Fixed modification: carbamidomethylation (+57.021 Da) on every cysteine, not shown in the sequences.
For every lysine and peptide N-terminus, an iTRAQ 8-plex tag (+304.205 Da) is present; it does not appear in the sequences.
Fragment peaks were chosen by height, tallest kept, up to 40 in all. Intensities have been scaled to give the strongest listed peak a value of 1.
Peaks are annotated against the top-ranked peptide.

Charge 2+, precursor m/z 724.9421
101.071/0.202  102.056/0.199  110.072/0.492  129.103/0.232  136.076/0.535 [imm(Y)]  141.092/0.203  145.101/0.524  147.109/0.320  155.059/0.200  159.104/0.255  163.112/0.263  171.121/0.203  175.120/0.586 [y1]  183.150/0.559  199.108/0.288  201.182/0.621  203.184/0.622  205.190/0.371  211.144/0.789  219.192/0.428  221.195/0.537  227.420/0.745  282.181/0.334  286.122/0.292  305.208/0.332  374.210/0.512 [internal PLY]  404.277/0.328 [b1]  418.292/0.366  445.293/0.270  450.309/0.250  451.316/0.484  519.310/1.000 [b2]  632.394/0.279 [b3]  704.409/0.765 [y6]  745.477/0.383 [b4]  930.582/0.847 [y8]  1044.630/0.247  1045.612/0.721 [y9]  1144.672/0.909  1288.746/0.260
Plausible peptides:
  VDLLPLYVGR [98%]
Modifications: only the fixed ones
Molecular formula: C61[13C]7H113N16[15N]O17
Calculated monoisotopic mass: 1447.8706 Da
Precursor error: -0.6 ppm
Backbone bonds with an ion: 5 of 9
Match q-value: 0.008
Neutral mass: 1447.870 Da
Order taken from the database: P5-G9

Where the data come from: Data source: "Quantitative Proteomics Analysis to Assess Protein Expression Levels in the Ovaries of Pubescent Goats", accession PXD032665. organism=Capra hircus. Experimental condition: strain: Anhui white goat; material: ovary; itraq mix: prepubertal and pubertal ovaries. Enzyme used for proteolysis: trypsin. The mass spectrometer was Q Exactive HF.